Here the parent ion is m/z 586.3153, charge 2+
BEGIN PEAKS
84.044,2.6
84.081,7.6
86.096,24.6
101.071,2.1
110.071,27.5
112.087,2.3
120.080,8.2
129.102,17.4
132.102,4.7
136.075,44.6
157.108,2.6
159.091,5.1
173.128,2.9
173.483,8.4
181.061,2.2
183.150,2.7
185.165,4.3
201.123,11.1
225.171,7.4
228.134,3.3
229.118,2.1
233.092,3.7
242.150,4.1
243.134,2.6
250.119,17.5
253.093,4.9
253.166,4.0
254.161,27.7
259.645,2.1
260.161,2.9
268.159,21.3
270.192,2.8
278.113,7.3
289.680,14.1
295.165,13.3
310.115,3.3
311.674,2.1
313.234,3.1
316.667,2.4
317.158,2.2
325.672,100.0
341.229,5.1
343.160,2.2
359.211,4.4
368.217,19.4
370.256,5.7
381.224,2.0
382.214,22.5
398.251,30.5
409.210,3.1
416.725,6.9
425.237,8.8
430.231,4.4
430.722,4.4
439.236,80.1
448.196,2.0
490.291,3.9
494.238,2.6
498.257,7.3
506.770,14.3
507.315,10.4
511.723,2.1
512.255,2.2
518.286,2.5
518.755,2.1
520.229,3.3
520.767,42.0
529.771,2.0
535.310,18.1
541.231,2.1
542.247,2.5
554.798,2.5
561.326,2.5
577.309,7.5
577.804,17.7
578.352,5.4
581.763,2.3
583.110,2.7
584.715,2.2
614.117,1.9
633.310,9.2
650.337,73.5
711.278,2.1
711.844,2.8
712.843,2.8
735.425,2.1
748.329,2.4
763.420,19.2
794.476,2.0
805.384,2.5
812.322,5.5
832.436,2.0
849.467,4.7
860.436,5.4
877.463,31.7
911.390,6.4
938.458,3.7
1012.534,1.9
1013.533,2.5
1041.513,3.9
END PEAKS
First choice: RLAGHDINYL, confident, 99%
Mods: none; Molecular formula: C52H82N16O15; Share of listed intensity explained: 73%; Bond coverage: 8 of 9; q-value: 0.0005; Taxon: Homo sapiens; Residues whose order the peaks leave open: R1-L2
Interpreted peaks: 132.10 = y1, 295.17 = y2, 409.21 = y3, 270.19 = b2, 341.23 = b3, 398.25 = b4, 535.31 = b5, 268.16 = b5^2, 650.34 = b6, 325.67 = b6^2, 763.42 = b7, 382.21 = b7^2, 877.46 = b8, 439.24 = b8^2, 520.77 = b9^2, 253.17 = b2-17, 381.22 = b4-17, 518.29 = b5-17, 259.65 = b5-17^2, 633.31 = b6-17, 316.67 = b6-18^2, 317.16 = b6-17^2, 860.44 = b8-17, 430.23 = b8-18^2, 430.72 = b8-17^2, 512.26 = b9-17^2, 313.23 = a3, 370.26 = a4, 507.32 = a5, 735.43 = a7, 849.47 = a8, 577.31 = p-18^2, 577.80 = p-17^2, 201.12 = int. DI-28, 228.13 = int. IN, 229.12 = int. DI, 242.15 = int. LAG, 250.12 = int. NY-28, 253.09 = int. HD, 278.11 = int. NY, 310.12 = int. GHD, 343.16 = int. DIN, 86.10 = L/I immonium, 110.07 = H immonium, 112.09 = R-17 immonium, 136.08 = Y immonium

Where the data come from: Organism: Homo sapiens. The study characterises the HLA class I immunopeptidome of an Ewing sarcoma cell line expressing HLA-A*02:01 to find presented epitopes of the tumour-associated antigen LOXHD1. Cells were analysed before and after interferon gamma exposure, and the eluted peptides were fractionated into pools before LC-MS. Experimental condition: run type: fraction series; strain: SK-N-MC expressing HLA-A*02:01; material: cells; health: Ewing sarcoma; treatment: interferon gamma; dose: 100 IU/mL; time: 24 h; extract: HLA class I peptides (bb7.2 immunoprecipitation); fraction: 9. The peptides under study were measured in the absence of a protease digestion step. The measurements used Orbitrap Fusion as the mass spectrometer and HCD for fragmentation.